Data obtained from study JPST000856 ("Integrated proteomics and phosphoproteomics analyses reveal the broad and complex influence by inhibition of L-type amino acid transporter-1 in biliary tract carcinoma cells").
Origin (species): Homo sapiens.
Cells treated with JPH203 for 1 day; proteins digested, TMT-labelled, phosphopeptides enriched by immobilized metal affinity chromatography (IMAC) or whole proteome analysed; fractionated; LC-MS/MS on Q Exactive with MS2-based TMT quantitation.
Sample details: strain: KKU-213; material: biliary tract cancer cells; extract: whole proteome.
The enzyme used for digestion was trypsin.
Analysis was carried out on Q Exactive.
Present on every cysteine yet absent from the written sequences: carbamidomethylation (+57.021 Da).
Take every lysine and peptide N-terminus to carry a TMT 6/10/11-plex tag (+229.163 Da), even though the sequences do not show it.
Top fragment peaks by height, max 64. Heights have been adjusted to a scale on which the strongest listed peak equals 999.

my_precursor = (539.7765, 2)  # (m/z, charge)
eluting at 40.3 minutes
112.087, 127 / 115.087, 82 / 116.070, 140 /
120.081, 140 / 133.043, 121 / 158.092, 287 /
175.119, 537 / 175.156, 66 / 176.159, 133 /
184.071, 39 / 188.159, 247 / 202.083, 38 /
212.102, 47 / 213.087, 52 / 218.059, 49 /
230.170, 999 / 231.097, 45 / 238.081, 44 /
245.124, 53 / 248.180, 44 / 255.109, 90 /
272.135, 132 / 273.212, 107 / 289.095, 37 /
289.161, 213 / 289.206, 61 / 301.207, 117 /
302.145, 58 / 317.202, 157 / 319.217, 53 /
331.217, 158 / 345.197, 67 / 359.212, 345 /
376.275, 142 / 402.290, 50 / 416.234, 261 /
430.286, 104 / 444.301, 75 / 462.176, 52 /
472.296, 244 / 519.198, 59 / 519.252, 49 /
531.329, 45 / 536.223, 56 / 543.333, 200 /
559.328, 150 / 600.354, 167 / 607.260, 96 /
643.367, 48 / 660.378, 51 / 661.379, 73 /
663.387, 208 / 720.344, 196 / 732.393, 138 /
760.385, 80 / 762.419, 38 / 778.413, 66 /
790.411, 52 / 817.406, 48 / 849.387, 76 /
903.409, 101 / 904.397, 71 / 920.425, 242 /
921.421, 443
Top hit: ELAGCGSR
Chance of being right: 90%
From protein: NAD kinase 2, mitochondrial (NADK2, Q4G0N4)
Protein positions: 54-61
Protein's organism: Homo sapiens
Residues the ladder does not order: none
Explained peaks:
- 112.09: R-17 immonium
- 133.04: C(cam) immonium
- 158.09: y1-17
- 175.12: y1
- 230.17: cleaved tag
- 231.10: y4-18(2+)
- 245.12: y2-17
- 289.10: internal AGC
- 302.15: y3-17
- 331.22: a1
- 359.21: b1
- 444.30: a2
- 462.18: y4-17
- 472.30: b2
- 519.20: y5-17
- 536.22: y5
- 543.33: b3
- 600.35: b4
- 607.26: y6
- 720.34: y7
- 732.39: a5
- 760.39: b5
- 817.41: b6